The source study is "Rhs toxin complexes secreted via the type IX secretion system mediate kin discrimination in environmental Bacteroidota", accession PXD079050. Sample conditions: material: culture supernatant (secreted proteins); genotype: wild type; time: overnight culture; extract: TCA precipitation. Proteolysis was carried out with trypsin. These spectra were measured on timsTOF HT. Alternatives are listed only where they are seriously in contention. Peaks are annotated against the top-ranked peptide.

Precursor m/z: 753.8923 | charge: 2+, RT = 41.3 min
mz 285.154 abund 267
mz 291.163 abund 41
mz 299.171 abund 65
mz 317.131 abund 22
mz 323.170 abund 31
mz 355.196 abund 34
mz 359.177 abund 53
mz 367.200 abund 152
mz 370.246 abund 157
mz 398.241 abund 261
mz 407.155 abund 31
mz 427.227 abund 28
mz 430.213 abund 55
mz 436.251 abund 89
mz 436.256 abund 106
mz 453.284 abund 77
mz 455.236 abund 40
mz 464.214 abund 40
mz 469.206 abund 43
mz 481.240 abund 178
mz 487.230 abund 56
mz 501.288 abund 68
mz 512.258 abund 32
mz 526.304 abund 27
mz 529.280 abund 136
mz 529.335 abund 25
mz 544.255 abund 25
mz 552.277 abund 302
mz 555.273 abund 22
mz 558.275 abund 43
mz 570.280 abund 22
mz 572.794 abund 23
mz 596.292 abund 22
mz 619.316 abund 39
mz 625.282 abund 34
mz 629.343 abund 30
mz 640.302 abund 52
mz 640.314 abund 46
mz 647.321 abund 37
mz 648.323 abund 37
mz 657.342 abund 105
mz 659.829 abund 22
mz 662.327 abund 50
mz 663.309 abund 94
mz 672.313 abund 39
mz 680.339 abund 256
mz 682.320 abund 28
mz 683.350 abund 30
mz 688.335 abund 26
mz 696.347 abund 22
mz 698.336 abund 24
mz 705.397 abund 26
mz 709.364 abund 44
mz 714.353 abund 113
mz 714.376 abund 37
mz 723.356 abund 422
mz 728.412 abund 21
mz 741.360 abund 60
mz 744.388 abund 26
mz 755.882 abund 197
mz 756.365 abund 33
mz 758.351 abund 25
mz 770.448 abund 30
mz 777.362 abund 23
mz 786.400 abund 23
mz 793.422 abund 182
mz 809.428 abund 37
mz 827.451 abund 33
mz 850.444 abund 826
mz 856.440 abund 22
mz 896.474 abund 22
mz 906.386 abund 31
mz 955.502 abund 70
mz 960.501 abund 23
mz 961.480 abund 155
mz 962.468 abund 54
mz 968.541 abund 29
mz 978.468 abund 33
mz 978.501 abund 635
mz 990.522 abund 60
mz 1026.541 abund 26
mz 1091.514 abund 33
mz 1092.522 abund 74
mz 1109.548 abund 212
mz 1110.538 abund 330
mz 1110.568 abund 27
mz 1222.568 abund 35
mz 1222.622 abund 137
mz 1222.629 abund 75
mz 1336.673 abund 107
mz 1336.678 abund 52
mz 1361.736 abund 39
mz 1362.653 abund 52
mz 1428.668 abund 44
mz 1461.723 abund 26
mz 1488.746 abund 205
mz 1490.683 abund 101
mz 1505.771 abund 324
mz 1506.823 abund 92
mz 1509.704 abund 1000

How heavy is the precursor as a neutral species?
It comes to 1505.770 Da, via (m/z − 1.00728) × 2.

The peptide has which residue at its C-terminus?
Lysine, symbol K.

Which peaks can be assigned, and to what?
{"367.20": "y3 +YGK", "481.24": "y4 +N", "552.28": "y5 +A", "680.34": "y6 +Q", "793.42": "y7 +L", "850.44": "y8 +G", "978.50": "y9 +Q", "1109.55": "y10 +M", "555.27": "y10^2", "1222.62": "y11 +L", "1336.67": "y12 +N", "285.15": "b3 +AVN", "398.24": "b4 +L", "529.28": "b5 +M", "657.34": "b6 +Q", "714.35": "b7 +G", "827.45": "b8 +L", "955.50": "b9 +Q", "1026.54": "b10 +A", "464.21": "y4-17", "663.31": "y6-17", "961.48": "y9-17", "1092.52": "y10-17", "512.26": "b5-17", "640.31": "b6-17", "696.35": "b7-18", "809.43": "b8-18", "370.25": "a4", "501.29": "a5", "629.34": "a6", "299.17": "QGL internal", "317.13": "MQG internal", "359.18": "NLM internal", "430.21": "LMQG internal"}

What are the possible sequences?
#1 AVNLMQGLQANYGK - firm

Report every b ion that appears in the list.
b3, b4, b5, b6, b7, b8, b9 and b10.

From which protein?
Periplasmic beta-glucosidase (bglX, A0A3M7L6Z4), residues 443 to 456.